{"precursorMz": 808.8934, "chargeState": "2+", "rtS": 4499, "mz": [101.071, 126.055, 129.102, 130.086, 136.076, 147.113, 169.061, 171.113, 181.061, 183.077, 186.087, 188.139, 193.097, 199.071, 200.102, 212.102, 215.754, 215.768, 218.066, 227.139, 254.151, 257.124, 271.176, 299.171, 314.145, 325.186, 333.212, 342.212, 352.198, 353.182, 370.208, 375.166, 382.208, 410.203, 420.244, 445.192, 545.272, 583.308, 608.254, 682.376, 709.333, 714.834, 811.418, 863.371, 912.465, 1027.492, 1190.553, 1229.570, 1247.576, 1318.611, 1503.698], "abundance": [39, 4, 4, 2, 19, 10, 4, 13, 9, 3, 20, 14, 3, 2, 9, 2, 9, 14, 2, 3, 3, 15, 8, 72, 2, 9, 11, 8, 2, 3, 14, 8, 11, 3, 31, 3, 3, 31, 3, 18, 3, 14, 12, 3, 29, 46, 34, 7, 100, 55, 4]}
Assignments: y11+ at 1247.576, b3+ at 299.171, y12+ at 1318.611, y9+ at 1027.492, imm Q at 101.071, y10+ at 1190.553, y4+ at 420.244, y5+ at 583.308, y8+ at 912.465, internal GQ at 186.087, imm Y at 136.076, y6+ at 682.376, internal GQA at 257.124, b4+ at 370.208, y13-H2O++ at 714.834, b2+ at 171.113, y7+ at 811.418, y3+ at 333.212, y1+ at 147.113, internal QA at 200.102, a3+ at 271.176, a4+ at 342.212, y11-H2O+ at 1229.570, y14+ at 1503.698, y1-H2O+ at 129.102, internal DTEV at 445.192, b5-NH3+ at 410.203, b4-NH3+ at 353.182, y1-NH3+ at 130.086, internal GQAG at 314.145, b4-H2O+ at 352.198
Likeliest peptide: LGQAGYDTEVYSSVK
Certainty: near certain, 99%
Runners-up: n/a
Modifications: none; Calculated mass: 1615.7730 Da; Error: -0.4 ppm; Share of listed intensity explained: 85%; Bond coverage: 13 of 14

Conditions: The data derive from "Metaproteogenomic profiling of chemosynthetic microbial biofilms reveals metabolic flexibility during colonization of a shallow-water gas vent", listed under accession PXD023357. Conditions of this sample: organism: microbial mat metagenome (Epsilon- and Gammaproteobacteria); material: filamentous microbial biofilm; setting: shallow-water marine gas vent, about 3 m depth; extract: total protein, Laemmli buffer and urea, in-gel trypsin digest; method: label-free nanoLC-MS/MS, C18, Q Exactive HF, data-dependent acquisition. Protein digestion was performed with trypsin.